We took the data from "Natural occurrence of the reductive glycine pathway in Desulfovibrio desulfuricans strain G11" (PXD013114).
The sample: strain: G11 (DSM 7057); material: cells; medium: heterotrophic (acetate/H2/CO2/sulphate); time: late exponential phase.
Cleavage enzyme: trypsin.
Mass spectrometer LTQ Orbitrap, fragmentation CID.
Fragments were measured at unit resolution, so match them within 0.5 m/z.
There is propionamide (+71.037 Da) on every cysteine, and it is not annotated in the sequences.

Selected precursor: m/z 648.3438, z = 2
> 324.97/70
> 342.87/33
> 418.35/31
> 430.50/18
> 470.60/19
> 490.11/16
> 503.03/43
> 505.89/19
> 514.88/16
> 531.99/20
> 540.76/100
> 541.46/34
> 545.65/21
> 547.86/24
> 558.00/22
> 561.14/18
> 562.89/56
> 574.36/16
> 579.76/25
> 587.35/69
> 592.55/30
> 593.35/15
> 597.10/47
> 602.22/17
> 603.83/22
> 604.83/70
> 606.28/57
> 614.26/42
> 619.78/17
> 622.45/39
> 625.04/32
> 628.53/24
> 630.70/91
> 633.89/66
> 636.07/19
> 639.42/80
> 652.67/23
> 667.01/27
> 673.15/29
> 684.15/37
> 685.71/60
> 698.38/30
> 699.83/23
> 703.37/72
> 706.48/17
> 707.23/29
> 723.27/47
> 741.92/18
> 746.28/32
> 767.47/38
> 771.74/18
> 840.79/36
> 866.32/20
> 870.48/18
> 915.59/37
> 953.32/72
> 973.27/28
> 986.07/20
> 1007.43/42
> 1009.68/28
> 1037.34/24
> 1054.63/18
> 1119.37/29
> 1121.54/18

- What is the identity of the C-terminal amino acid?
  The residue is lysine (K).

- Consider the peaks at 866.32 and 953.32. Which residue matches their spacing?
  The gap comes to 87.00. The residue that fits is serine (S), residue mass 87.03.

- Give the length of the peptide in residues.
  12 residues long.

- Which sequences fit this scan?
  #1 LTQSYEGVLTGK 99%

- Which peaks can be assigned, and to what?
  418.35 y4
574.36 y6
703.37 y7
866.32 y8
953.32 y9
541.46 y10²⁺
342.87 b3
324.97 b3-H2O
973.27 b9-H2O
639.42 p-H2O²⁺

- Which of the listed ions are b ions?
  b3.

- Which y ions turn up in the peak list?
  y4, y6, y7, y8, y9 and y10.

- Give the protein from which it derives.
  Glutamate dehydrogenase (gdhA, A0ABQ0E7J4), residues 183 to 194.

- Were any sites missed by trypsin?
  Missed cleavages: none.